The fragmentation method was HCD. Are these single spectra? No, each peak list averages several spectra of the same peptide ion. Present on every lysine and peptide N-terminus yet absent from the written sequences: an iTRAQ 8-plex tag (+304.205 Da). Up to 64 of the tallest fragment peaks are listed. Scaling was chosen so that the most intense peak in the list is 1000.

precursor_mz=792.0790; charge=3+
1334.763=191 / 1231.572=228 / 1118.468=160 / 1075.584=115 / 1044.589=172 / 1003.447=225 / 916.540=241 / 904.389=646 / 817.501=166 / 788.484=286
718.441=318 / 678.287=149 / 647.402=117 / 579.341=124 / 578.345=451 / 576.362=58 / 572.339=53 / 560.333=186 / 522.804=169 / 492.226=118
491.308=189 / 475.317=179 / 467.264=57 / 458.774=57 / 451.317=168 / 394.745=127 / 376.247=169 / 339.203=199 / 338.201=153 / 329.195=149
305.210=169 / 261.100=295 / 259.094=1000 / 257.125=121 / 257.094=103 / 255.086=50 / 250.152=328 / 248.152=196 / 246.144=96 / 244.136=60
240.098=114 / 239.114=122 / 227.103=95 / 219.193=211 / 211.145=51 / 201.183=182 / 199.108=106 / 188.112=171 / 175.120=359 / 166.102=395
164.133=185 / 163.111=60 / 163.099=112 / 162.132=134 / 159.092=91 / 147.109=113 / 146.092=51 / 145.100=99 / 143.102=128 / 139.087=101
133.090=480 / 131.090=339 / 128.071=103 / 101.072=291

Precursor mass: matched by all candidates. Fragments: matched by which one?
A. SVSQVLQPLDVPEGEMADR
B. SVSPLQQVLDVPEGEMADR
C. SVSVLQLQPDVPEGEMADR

B fits best. How many b and y ions does each candidate match? 9 for A, 12 for B and 8 for C.

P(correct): 99%
Peaks accounted for:
mz,ion
904.389,y8
578.345,b3
175.120,y1
101.072,imm Q
788.484,b5
916.540,b6
1231.572,y11
1003.447,y9
339.203,int(PLQ)
491.308,b2
560.333,b3-18
1044.589,b7
305.210,cleaved tag
1118.468,y10
678.287,y6
579.341,b3 13C
492.226,y4
467.264,int(PLQQ)